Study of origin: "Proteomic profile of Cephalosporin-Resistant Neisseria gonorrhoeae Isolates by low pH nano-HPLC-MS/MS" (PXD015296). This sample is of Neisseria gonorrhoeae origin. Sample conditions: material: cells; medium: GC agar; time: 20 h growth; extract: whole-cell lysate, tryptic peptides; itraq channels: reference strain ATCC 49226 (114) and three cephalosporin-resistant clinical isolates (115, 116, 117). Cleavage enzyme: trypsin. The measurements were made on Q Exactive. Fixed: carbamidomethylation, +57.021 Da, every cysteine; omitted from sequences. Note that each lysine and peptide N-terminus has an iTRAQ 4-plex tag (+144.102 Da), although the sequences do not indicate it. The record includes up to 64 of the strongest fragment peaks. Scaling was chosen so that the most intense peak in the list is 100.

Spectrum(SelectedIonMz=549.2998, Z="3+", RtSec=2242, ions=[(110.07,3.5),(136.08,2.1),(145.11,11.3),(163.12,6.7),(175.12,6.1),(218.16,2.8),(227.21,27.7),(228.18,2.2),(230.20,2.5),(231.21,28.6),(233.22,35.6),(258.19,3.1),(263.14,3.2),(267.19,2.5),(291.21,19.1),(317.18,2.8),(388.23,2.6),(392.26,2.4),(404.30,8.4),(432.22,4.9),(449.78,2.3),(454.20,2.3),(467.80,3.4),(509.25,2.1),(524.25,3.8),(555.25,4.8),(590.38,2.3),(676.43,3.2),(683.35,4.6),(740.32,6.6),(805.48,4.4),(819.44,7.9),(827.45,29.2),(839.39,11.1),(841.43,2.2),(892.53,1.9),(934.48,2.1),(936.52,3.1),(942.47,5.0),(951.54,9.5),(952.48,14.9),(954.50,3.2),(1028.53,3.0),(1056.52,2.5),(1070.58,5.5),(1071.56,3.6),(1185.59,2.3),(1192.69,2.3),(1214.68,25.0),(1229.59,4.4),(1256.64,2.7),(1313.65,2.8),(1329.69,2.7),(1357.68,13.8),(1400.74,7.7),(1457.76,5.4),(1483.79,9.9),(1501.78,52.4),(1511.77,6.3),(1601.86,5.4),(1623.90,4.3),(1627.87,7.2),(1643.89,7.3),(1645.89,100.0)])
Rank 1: TADKDSQWLK and a sodium ion in place of a proton (+21.982 Da), position not fixed by the fragments, probability 40%
Explained peaks: whole tag at 145.11, a1 at 218.16, y1 at 291.21, y2 at 404.30, b3 at 432.22, y3 at 590.38, y5 at 805.48, b5 at 841.43, y6 at 942.47, b7 at 1056.52, y7 at 1214.68, y8 at 1329.69, y9 at 1400.74, precursor at 1645.89